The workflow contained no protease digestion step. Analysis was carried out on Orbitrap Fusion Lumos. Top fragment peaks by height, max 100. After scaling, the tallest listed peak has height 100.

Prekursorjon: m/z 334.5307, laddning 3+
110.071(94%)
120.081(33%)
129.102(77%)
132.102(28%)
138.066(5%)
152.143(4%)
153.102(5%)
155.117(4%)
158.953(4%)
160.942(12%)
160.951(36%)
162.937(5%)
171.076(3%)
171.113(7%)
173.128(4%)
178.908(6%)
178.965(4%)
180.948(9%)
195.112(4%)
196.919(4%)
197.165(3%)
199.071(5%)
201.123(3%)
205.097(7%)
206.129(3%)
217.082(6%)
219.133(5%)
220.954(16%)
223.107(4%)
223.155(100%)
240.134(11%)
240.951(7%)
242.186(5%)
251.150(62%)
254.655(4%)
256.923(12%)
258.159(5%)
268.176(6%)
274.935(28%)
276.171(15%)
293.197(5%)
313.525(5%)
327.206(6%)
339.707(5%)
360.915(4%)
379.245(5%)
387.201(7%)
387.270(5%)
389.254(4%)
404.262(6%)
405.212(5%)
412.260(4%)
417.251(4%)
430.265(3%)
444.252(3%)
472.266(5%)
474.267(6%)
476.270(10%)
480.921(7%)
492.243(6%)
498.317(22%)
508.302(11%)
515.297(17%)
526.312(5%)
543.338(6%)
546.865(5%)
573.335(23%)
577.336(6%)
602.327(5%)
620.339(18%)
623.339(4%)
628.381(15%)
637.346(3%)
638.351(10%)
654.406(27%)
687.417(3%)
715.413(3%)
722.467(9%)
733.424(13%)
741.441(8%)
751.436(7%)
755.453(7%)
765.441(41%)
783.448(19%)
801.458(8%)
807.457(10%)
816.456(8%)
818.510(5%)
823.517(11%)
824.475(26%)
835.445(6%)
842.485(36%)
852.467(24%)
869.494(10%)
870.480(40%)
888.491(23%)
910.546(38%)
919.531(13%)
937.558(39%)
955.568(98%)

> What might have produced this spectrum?
HIKFKESL
Conf.: 99%

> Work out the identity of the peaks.
110.071	H immonium
120.081	F immonium
132.102	y1
201.123	y2-H2O
219.133	y2
223.155	a2
251.150	b2
254.655	b4-H2O++
379.245	b3
387.201	internal FKE-H2O
389.254	internal IKF
404.262	internal KFK
405.212	internal FKE
476.270	y4
492.243	internal FKES
498.317	a4
508.302	b4-H2O
526.312	b4
623.339	y5
654.406	b5
733.424	y6-H2O
751.436	y6
755.453	a6
765.441	b6-H2O
783.448	b6
842.485	a7
852.467	b7-H2O
870.480	b7

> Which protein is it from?
Phosphatidylinositol-3,5-bisphosphate 3-phosphatase MTMR3 (MTMR3, Q13615), residues 61 to 68.

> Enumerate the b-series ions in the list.
b2, b3, b4, b5, b6 and b7.

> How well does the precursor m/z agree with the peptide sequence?
We calculate m/z 334.5308, so the error is -0.3 ppm.

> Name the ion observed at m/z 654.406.
Peak m/z 654.406 -> b5: the first 5 residues (HIKFK), charge 1+.